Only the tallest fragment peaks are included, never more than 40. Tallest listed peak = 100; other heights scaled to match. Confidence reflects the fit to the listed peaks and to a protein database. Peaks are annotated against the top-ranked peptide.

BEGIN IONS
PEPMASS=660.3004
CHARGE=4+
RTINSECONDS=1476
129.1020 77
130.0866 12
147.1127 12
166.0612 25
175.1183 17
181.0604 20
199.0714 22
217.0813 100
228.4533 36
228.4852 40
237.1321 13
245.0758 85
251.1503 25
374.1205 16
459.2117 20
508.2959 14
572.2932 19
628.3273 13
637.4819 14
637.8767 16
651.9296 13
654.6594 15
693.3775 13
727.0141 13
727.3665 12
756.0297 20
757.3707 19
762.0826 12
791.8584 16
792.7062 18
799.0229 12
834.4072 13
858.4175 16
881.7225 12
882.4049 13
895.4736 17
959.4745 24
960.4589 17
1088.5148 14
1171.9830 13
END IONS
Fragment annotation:
y1: 175.1183
a2: 217.0813
b2: 245.0758
b3: 374.1205
y3: 459.2117
y4-CH4SO: 508.2959
y4: 572.2932
y17+++: 654.6594
y6-CH4SO: 693.3775
y6: 757.3707
y7: 858.4175
y8-CH4SO: 895.4736
y8: 959.4745
y9: 1088.5148
Putative peptide: DEESSEGTHHAKEIETTGQIM[Oxidation]HR
Est. probability: 90%
Close rivals: n/a
Modifications: oxidation on M21 | Precursor mass error: -0.0 ppm | Matched intensity: 43% | Protein: Nipped-B-like protein (NIPBL, Q6KC79) | Measured neutral mass: 2637.172 Da | Order not shown by the fragments: D1-E2, S4-E6, G7-I14, G18-Q19, M21-H22

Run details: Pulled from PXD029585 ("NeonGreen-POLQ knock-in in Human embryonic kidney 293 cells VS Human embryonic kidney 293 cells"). The biological material was derived from Homo sapiens. Sample details: strain: HEK-293T; material: nuclear extract; extract: mNeonGreen-Trap immunoprecipitation. The protease here was trypsin. For these measurements the instrument was Orbitrap Exploris 480 and fragmentation was done by HCD.